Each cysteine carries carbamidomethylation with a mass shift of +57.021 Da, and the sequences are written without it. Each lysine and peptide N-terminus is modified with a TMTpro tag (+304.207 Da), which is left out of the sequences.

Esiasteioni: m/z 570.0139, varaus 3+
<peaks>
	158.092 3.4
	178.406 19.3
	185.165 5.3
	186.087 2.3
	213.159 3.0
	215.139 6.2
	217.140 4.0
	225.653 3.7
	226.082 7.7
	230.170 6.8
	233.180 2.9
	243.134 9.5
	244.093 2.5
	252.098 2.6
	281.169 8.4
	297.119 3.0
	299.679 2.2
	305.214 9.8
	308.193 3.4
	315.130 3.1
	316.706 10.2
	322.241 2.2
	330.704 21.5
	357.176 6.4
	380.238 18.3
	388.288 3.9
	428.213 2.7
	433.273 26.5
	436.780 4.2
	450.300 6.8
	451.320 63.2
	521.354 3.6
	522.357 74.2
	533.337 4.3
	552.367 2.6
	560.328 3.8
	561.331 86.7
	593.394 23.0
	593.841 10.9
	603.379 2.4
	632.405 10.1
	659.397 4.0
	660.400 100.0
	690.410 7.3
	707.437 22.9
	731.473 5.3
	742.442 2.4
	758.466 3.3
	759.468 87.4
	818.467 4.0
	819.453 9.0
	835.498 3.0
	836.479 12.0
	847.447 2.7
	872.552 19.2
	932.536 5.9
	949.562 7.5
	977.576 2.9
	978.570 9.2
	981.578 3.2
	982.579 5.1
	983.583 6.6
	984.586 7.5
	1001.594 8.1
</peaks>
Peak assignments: 451.320 (y1), 522.357 (y2), 593.394 (y3), 707.437 (y4), 836.479 (y5), 949.562 (y6), 433.273 (b1), 561.331 (b2), 660.400 (b3), 759.468 (b4), 872.552 (b5), 1001.594 (b6), 690.410 (y4-17), 818.467 (y5-18), 819.453 (y5-17), 932.536 (y6-17), 742.442 (b4-17), 983.583 (b6-18), 533.337 (a2), 632.405 (a3), 731.473 (a4), 158.092 (NA-28 internal), 185.165 (VL-28 internal), 186.087 (NA internal), 213.159 (VL internal), 215.139 (LE-28 internal), 226.082 (EN-18 internal), 243.134 (LE internal), 244.093 (EN internal), 297.119 (ENA-18 internal), 315.130 (ENA internal), 357.176 (LEN internal), 428.213 (LENA internal), 305.214 (intact tag), 984.586 (b6-18 M+1)
Suggested sequence: QQVVLENAAK
Probability correct: 99%
Formula: C63[13C]14H132N16[15N]4O22
Calculated monoisotopic mass: 1707.0176 Da
Mass error: +1.3 ppm
Protein match: Exosome complex component 10 (EXOSC10, Q01780)
Position in protein: 769-778
Species: Homo sapiens

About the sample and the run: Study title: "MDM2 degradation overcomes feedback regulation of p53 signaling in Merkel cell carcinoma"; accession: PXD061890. The specimen is from Homo sapiens. The peptides result from digestion with trypsin. MS2 spectra: HCD, acquired on Orbitrap Fusion Lumos.